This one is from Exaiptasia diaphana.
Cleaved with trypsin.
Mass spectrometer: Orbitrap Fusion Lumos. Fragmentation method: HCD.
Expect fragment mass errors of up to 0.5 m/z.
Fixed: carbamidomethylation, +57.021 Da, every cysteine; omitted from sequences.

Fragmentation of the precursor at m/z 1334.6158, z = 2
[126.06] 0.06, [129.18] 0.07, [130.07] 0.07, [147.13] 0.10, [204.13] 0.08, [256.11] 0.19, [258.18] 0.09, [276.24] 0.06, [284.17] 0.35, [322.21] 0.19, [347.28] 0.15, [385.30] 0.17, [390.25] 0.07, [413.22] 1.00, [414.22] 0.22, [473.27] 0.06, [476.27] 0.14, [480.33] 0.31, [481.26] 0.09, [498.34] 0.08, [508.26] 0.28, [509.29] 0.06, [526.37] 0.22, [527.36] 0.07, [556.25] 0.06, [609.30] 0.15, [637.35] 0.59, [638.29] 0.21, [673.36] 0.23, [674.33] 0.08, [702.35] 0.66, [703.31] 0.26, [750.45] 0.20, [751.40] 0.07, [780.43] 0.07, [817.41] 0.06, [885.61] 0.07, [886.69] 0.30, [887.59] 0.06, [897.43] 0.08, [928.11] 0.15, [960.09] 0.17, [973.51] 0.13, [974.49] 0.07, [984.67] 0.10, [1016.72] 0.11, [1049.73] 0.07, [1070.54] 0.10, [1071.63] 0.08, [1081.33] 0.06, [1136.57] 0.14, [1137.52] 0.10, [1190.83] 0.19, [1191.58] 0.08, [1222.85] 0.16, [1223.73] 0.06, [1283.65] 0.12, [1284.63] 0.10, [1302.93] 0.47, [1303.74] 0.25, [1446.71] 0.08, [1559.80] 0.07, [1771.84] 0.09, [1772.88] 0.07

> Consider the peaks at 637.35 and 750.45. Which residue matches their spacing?
The gap amounts to 113.10; the matching residue is leucine or isoleucine (L/I) at residue mass 113.08.

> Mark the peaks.
- y6, 702.35
- b5, 637.35
- a4, 480.33
- y14²⁺, 886.69
- b4, 508.26
- y6+i, 703.31
- b5+i, 638.29
- b6, 750.45
- b3, 322.21
- y15²⁺, 960.09
- y19²⁺, 1222.85
- y3, 347.28
- a5, 609.30
- y9, 1136.57
- y4, 476.27
- y8, 973.51
- y10, 1283.65
- y16²⁺, 1016.72
- y10+i, 1284.63
- y9+i, 1137.52
- y1, 147.13
- y14, 1771.84
- y2-H2O, 258.18
- y11, 1446.71
- b7, 897.43
- y1-NH3, 130.07
- b6+i, 751.40
- y1-H2O, 129.18
- y12²⁺, 780.43
- y12, 1559.80
- y8+i, 974.49
- y14+i, 1772.88
- y17²⁺, 1081.33
- y2, 276.24
- b4+i, 509.29
- y7, 817.41

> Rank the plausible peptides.
[-17.0265]-QLPWEIM[+15.9949]PDLYFYRDPEEAEK
Reliability: 0.99

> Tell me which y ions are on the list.
y1, y2, y3, y4, y6, y7, y8, y9, y10, y11, y12, y14, y15, y16, y17 and y19.